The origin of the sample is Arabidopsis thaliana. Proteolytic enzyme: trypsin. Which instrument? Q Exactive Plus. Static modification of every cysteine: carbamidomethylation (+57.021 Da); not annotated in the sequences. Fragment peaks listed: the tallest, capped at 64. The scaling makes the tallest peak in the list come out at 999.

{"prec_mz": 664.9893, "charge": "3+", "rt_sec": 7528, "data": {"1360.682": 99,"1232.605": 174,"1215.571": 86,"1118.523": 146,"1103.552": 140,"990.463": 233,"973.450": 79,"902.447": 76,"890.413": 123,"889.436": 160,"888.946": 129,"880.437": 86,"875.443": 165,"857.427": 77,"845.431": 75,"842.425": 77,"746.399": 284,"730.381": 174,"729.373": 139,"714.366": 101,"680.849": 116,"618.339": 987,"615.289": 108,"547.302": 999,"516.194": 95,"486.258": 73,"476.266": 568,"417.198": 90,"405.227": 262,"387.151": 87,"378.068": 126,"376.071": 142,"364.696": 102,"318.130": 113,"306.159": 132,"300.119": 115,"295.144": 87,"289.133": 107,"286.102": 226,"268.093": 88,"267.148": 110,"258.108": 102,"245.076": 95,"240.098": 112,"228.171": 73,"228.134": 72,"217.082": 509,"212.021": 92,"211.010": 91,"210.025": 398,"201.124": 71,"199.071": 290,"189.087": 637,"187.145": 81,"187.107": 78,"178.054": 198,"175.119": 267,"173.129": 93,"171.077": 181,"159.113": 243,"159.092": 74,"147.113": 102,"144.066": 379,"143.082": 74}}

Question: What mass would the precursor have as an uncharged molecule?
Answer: (m/z − 1.00728) × 3 = 1991.946 Da.

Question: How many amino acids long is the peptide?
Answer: 18 residues in total.

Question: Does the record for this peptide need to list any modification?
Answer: No.

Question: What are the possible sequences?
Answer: DTSTEVKELDEQAAAVMR
Certainty: confident

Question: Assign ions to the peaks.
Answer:
- y(5), 547.302
- y(6), 618.339
- a(2), 189.087
- y(4), 476.266
- b(2), 217.082
- b(2)-H2O, 199.071
- y(7), 746.399
- y(1), 175.119
- y(3), 405.227
- y(9), 990.463
- b(3)-H2O, 286.102
- y(11), 1232.605
- y(13) 2+, 730.381
- y(8), 875.443
- b(10), 1118.523
- y(10), 1103.552
- y(7)-NH3, 729.373
- y(2), 306.159
- y(16) 2+, 888.946
- b(8), 890.413
- y(12) 2+, 680.849
- internal-STE-H2O, 300.119
- internal-STE, 318.130
- internal-EQ-H2O, 240.098
- y(2)-NH3, 289.133
- internal-EQ, 258.108
- y(12), 1360.682
- b(5)-H2O, 516.194
- internal-DE, 245.076
- internal-STEV, 417.198
- b(4)-H2O, 387.151
- y(16)-NH3 2+, 880.437
- y(11)-NH3, 1215.571
- y(9)-NH3, 973.450
- y(8)-H2O, 857.427
- y(15) 2+, 845.431
- internal-AA, 143.082
- internal-VK, 228.171
- internal-EVKE, 486.258